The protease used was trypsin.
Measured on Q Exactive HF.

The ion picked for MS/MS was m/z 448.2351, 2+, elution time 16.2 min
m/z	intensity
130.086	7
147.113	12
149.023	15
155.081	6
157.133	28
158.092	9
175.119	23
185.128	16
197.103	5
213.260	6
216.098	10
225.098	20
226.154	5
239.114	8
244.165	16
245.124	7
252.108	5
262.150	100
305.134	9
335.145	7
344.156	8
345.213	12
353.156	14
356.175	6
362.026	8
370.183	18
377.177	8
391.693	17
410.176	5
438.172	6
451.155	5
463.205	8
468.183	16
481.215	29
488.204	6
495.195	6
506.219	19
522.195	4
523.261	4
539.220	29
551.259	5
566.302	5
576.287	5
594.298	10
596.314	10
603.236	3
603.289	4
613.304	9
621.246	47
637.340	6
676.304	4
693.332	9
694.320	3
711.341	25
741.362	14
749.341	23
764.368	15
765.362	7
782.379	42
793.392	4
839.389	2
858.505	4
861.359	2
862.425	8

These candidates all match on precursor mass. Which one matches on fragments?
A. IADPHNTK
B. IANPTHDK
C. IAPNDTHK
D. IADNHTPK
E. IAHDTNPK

D
Looking at matched b and y ions, we get 7 for A, 6 for B, 6 for C, 10 for D and 7 for E.

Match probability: 99%
Peaks accounted for: y1 at 147.113 | y2 at 244.165 | y3 at 345.213 | y5 at 596.314 | y6 at 711.341 | y6²⁺ at 356.175 | y7 at 782.379 | y7²⁺ at 391.693 | b2 at 185.128 | b5 at 551.259 | y1-NH3 at 130.086 | y2-H2O at 226.154 | y6-H2O at 693.332 | y6-NH3 at 694.320 | y7-H2O at 764.368 | a2 at 157.133 | a5 at 523.261 | internal ADNH at 438.172 | internal DNHT at 468.183
Probable second peptide in the scan: HSQQLKDEDSR, 3+, precursor 448.22. Ions: y1 at 175.119 | b2 at 225.098 | y2 at 262.150 | b3 at 353.156 | y3 at 377.177 | b4 at 481.215 | y4 at 506.219 | b5 at 594.298 | y5 at 621.246 | y6 at 749.341 | y7 at 862.425